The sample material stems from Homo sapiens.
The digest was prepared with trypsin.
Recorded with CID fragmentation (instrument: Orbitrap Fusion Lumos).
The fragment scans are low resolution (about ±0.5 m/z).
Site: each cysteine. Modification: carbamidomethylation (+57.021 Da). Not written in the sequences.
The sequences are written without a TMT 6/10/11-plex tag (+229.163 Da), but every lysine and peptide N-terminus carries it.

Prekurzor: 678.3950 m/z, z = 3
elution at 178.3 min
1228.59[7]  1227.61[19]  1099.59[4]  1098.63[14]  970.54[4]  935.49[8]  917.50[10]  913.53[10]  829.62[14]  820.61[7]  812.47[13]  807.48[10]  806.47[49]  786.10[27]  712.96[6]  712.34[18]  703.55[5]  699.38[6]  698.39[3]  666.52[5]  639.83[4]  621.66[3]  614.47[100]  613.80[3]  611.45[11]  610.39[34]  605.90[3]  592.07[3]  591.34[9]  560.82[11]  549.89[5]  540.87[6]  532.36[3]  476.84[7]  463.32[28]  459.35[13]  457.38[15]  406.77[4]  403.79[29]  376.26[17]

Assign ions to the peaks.
y1 (376.26), y5²⁺ (403.79), b5²⁺ (406.77), b6²⁺ (457.38), y2 (463.32), b7-H2O²⁺ (476.84), y7²⁺ (532.36), b8-H2O²⁺ (540.87), b8²⁺ (549.89), y8²⁺ (560.82), y3 (610.39), b9²⁺ (614.47), b4 (699.38), b11-H2O²⁺ (703.55), b11²⁺ (712.34), b12²⁺ (786.10), y5 (806.47), y5 13C (807.48), b5 (812.47), b13-H2O²⁺ (820.61), b13²⁺ (829.62), b6 (913.53), y6-H2O (917.50), y6 (935.49), b7 (970.54), b8 (1098.63), b8 13C (1099.59), b9 (1227.61), b9 13C (1228.59)

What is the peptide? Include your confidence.
1) VLEQLTGQT(+27.99)PVFSK - 90%

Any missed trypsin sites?
Missed sites: 0.

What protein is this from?
Large ribosomal subunit protein uL5 (RPL11, P62913), residues 39 to 52.